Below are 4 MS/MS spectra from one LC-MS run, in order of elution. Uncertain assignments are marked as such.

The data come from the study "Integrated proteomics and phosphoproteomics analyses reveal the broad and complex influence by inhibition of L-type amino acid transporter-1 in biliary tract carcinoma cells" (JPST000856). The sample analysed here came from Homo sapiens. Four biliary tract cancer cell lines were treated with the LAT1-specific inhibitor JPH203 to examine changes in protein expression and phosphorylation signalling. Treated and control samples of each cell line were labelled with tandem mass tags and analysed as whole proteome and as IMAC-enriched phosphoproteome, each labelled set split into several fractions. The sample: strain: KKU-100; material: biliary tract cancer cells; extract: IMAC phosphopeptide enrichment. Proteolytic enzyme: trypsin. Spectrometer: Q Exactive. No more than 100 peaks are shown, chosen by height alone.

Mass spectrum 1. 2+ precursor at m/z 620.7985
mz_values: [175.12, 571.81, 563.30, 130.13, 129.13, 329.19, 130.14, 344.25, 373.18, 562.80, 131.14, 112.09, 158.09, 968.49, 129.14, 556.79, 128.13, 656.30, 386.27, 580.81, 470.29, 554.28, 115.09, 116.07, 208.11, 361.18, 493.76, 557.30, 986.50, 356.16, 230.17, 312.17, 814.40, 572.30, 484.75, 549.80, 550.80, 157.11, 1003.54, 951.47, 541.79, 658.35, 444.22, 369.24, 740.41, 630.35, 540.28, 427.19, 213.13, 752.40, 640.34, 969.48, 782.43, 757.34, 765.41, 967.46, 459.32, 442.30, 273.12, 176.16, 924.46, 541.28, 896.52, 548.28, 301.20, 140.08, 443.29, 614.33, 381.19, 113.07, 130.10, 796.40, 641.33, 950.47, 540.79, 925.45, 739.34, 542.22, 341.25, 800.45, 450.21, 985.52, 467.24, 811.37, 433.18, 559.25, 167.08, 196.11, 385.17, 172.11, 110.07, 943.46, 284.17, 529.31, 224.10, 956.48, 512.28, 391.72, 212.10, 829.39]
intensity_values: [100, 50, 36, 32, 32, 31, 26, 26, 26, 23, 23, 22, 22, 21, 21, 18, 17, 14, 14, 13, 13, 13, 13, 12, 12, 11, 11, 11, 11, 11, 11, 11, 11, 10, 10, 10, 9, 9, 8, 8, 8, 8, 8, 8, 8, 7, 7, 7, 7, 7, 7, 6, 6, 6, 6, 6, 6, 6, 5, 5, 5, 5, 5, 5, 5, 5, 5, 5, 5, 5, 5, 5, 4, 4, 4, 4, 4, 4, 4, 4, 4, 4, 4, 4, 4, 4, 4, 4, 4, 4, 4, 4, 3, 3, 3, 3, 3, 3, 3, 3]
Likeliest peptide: (+229.16)-RTPS(+79.97)EADR (85%)
Formula: C44[13C]4H83N15[15N]O20P
Identified fragments:
ion	m/z
y1	175.12
p-H3PO4^2+	571.81
reporter ion	130.13
reporter ion	129.13
reporter ion	130.14
reporter ion	131.14
immonium R-NH3	112.09
y1-NH3	158.09
b7-H3PO4	968.49
reporter ion	129.14
reporter ion	128.13
y6-H3PO4	656.30
b1	386.27
b2-NH3	470.29
y3	361.18
tag ion	230.17
b7-H3PO4^2+	484.75
y1-H2O	157.11
b5-H3PO4	782.43
y7-H3PO4	757.34
a2	459.32
y2-NH3	273.12
y5-H3PO4	559.25
b5-H3PO4^2+	391.72

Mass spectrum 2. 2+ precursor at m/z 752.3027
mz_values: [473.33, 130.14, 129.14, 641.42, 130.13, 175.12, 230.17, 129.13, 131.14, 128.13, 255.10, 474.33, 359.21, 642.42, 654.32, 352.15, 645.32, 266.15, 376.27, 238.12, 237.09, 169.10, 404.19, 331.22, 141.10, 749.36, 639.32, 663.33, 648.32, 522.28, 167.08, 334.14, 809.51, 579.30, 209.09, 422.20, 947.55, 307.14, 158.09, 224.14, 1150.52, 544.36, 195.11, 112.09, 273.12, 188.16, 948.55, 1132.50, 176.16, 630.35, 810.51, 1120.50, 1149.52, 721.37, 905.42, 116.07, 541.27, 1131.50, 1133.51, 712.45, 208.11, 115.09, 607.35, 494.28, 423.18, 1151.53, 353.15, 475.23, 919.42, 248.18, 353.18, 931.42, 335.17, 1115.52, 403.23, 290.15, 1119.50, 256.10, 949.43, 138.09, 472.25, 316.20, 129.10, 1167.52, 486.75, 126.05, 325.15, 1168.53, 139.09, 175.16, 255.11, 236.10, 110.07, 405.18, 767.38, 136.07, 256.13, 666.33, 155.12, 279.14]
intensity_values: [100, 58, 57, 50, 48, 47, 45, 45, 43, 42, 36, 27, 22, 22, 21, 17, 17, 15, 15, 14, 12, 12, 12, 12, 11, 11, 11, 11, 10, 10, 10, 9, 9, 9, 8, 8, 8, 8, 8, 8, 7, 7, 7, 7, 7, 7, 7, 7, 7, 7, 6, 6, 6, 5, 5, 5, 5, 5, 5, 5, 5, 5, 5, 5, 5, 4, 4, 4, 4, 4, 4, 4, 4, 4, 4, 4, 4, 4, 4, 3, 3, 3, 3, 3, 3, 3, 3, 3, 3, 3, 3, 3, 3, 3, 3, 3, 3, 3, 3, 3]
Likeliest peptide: (+229.16)-EYGSTS(+79.97)S(+79.97)IDR (75%); (+229.16)-EYGST(+79.97)SS(+79.97)IDR (15%)
The doubt is over which residue is modified.
Identified fragments (first sequence):
ion	m/z
reporter ion	130.14
reporter ion	129.14
reporter ion	130.13
y1	175.12
tag ion	230.17
reporter ion	129.13
reporter ion	131.14
reporter ion	128.13
b1	359.21
a1	331.22
b5-H2O	749.36
b4-H2O	648.32
b2	522.28
b3	579.30
y1-NH3	158.09
immonium R-NH3	112.09
y2-NH3	273.12
a2	494.28
y3	403.23
y2	290.15
y4-H3PO4	472.25
b5	767.38
immonium Y	136.07
b4	666.33

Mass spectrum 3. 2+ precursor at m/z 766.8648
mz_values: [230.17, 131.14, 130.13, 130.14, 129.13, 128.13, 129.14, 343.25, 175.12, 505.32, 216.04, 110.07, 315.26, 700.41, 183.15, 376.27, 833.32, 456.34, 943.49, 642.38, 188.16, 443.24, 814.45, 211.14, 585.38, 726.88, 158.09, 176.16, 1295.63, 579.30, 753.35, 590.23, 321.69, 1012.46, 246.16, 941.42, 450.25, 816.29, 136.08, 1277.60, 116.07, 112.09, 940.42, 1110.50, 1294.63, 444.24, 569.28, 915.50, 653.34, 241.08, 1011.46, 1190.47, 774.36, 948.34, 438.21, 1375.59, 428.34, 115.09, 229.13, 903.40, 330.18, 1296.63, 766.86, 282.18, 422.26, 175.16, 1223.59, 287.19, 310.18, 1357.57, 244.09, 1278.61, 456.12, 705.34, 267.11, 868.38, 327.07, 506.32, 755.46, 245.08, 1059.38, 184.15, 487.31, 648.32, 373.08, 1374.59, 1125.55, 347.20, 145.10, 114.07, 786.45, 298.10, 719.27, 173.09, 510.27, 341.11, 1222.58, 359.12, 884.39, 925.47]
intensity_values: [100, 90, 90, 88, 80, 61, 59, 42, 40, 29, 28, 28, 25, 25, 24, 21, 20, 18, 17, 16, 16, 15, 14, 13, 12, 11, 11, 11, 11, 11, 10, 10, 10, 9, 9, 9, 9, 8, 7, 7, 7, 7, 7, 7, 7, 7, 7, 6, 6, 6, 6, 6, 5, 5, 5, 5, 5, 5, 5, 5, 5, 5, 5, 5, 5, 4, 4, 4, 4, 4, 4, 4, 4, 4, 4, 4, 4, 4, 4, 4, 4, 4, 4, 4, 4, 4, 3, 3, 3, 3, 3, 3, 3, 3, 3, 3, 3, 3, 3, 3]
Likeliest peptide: (+229.16)-LIEDNEY(+79.97)TAR (99%)
Formula: C60[13C]4H103N15[15N]O25P
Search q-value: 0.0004
Identified fragments:
ion	m/z
tag ion	230.17
reporter ion	131.14
reporter ion	130.13
reporter ion	130.14
reporter ion	129.13
reporter ion	128.13
reporter ion	129.14
b1	343.25
y1	175.12
immonium Y(ph)	216.04
a1	315.26
b4	700.41
y6	833.32
b2	456.34
b6	943.49
b5	814.45
b3	585.38
y1-NH3	158.09
y4	590.23
y2	246.16
y6-NH3	816.29
immonium Y	136.08
immonium R-NH3	112.09
a6	915.50
y9	1190.47
y7	948.34
a2	428.34
y2-NH3	229.13
y3-NH3	330.18
p^2+	766.86
y8-H2O	1059.38
y3	347.20
a5	786.45
y5	719.27
internal EDN-H2O	341.11
internal EDN	359.12
b6-H2O	925.47

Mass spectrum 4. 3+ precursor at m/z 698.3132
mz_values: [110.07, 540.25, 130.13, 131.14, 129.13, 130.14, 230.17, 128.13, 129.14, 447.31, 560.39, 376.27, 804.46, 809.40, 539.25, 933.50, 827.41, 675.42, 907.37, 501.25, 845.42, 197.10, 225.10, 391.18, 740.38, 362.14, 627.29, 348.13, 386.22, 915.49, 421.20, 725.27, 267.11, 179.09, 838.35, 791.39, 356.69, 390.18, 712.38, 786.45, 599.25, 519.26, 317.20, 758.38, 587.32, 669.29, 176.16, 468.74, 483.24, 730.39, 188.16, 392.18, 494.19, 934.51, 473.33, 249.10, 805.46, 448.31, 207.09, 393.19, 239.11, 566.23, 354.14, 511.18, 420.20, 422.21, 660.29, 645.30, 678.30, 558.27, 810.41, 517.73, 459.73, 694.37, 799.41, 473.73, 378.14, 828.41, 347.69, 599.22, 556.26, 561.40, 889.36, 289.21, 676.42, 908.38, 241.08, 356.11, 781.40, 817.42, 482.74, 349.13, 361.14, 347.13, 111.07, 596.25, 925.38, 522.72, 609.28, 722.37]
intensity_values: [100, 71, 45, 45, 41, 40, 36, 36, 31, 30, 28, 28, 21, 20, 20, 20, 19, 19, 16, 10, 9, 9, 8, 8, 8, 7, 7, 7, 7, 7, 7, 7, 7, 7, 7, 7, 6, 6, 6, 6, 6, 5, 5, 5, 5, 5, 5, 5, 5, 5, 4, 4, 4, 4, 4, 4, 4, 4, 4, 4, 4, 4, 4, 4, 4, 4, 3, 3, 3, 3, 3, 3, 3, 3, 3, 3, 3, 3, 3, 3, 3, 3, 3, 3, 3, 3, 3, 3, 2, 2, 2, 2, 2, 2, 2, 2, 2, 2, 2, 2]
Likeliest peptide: (+229.16)-SS(+79.97)DGSLS(+79.97)HEEDLAK(+229.16) (50%); (+229.16)-SS(+79.97)DGS(+79.97)LSHEEDLAK(+229.16) (40%); (+229.16)-SSDGS(+79.97)LS(+79.97)HEEDLAK(+229.16) (5%)
The doubt is over which residue is modified.
Identified fragments (first sequence):
ion	m/z
immonium H	110.07
reporter ion	130.13
reporter ion	131.14
reporter ion	129.13
reporter ion	130.14
tag ion	230.17
reporter ion	128.13
reporter ion	129.14
y2	447.31
y3	560.39
y1	376.27
y5	804.46
y6	933.50
y4	675.42
b3-H3PO4	501.25
b2-H3PO4	386.22
y6-H2O	915.49
b5-H2O	725.27
internal HE	267.11
b6-H2O	838.35
y5-H2O	786.45
b1	317.20
b6-H3PO4	758.38
y6 iso1	934.51
internal HE-H2O	249.10
y5 iso1	805.46
y2 iso1	448.31
internal HE-CO	239.11
internal HEED	511.18
b5-H3PO4	645.30
b4-H3PO4	558.27
b3	599.22
y3 iso1	561.40
a1	289.21
y4 iso1	676.42
immonium H iso1	111.07
b9-H3PO4^2+	596.25
b7-H3PO4	925.38